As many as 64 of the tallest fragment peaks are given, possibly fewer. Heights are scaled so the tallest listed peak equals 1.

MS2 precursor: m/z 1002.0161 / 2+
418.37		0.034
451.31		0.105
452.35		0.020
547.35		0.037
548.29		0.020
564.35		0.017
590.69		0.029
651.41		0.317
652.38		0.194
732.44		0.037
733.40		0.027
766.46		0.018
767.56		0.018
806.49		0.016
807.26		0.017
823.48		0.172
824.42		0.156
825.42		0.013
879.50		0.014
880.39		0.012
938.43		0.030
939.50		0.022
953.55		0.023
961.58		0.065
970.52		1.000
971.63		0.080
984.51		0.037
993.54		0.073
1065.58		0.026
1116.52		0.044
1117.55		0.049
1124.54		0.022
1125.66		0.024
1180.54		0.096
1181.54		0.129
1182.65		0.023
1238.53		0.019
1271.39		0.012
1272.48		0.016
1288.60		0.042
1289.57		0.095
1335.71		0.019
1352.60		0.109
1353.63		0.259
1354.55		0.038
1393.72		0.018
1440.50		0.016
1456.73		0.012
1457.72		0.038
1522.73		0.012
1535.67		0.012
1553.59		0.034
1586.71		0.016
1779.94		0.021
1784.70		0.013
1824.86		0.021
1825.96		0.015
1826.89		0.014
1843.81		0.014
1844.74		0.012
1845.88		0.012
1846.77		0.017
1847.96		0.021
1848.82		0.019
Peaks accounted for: {"y1": 451.31, "y3": 651.41, "y4": 766.46, "y5": 823.48, "y6": 938.43, "y8": 1124.54, "b1": 418.37, "b4": 732.44, "b5": 879.50, "b7": 1065.58, "b8": 1180.54, "b10": 1352.60, "y1 isotope": 452.35, "y6 isotope": 939.50}
Plausible peptides:
  (tmtpro)-LEGQM(ox)GEDGN(deam)SIK(tmtpro) (98%)
Modifications: a TMTpro tag on the N-terminus, oxidation on M5, deamidation on N10 and a TMTpro tag on K13; Chemical formula: C71[13C]14H141N17[15N]4O31S; Monoisotopic mass: 2002.0174 Da; Precursor mass error: +0.1 ppm; Matched intensity: 26%; Cleavages seen: 8 of 12; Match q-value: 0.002; Source protein: Neural cell adhesion molecule 1 (Ncam1, P13596); Protein positions: 617-629; Taxon: Rattus norvegicus; Residues whose order the peaks leave open: E2-Q4, G6-E7, S11-I12

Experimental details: This sample is of Rattus norvegicus origin. Experimental condition: strain: Sprague Dawley; material: supraoptic nucleus (neuronal cell bodies); group: treatments mixed within TMT plex: control and 48 h water deprivation; fraction: 12. The sample was digested using trypsin. For these measurements the instrument was Orbitrap Fusion Lumos and fragmentation was done by CID. Fragment tolerance: 0.5 m/z.